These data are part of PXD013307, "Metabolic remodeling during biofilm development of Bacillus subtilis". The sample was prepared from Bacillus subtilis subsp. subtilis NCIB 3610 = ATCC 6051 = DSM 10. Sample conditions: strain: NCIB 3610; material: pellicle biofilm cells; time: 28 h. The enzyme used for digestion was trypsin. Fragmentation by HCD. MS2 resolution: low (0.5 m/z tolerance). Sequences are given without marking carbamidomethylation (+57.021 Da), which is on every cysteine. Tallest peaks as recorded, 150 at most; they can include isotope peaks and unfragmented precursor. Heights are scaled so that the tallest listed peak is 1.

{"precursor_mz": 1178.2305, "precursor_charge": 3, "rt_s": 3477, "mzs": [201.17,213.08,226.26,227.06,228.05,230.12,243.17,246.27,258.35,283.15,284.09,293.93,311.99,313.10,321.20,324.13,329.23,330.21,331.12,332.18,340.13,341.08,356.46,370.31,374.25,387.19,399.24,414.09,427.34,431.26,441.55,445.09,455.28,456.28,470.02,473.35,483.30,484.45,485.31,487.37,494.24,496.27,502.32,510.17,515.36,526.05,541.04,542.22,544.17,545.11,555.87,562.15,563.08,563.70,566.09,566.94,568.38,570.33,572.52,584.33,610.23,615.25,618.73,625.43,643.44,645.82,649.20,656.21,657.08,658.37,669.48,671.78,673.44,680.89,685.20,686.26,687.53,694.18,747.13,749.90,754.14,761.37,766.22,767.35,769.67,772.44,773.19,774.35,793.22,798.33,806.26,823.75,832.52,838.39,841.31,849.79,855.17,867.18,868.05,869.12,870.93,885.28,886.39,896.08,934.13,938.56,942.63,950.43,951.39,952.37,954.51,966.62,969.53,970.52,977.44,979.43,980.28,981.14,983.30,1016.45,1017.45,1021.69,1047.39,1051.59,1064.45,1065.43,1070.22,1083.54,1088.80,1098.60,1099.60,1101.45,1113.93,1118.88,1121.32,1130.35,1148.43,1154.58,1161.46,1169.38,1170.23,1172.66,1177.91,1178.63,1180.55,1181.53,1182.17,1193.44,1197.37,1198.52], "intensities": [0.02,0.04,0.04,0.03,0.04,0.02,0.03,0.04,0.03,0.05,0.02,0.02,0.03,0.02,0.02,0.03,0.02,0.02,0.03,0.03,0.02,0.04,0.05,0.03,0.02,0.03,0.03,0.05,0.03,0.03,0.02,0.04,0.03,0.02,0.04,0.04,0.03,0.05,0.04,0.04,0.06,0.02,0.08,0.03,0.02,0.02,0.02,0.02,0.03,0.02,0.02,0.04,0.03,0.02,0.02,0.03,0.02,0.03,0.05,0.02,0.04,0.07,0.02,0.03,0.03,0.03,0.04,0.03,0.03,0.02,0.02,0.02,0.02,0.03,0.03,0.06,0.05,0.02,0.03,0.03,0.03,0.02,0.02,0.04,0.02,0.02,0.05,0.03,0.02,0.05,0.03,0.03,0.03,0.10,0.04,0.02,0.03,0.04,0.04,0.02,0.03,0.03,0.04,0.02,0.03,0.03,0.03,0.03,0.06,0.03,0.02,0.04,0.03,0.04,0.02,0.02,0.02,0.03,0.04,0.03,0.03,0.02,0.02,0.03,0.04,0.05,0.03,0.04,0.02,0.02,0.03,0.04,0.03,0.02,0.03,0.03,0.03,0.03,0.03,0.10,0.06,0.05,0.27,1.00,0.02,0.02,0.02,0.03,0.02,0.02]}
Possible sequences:
#1 TVPQGMSALLAFN[+0.9840]PDQEAEANEANM[+15.9949]LSAIQQVK (prob. 0.25)
#2 TVPQGMSALLAFNPDQEAEANEAN[+0.9840]M[+15.9949]LSAIQQVK (prob. 0.15)
#3 TVPQGMSALLAFNPDQEAEANEANM[+15.9949]LSAIQQVK at M+1 (prob. 0.15)
#4 TVPQGMSALLAFNPDQEAEAN[+0.9840]EANM[+15.9949]LSAIQQVK (prob. 0.05)
Observed mass: 3531.670 Da
Peak assignments (best match): 502.32 is y4, 615.25 is y5, 686.26 is y6, 773.19 is y7, 1101.45 is y20^2, 886.39 is y8, 246.27 is y2, 228.05 is y2-18, 885.28 is b9, 774.35 is y7 M+1, 1193.44 is b23^2, 374.25 is y3, 1198.52 is b12-18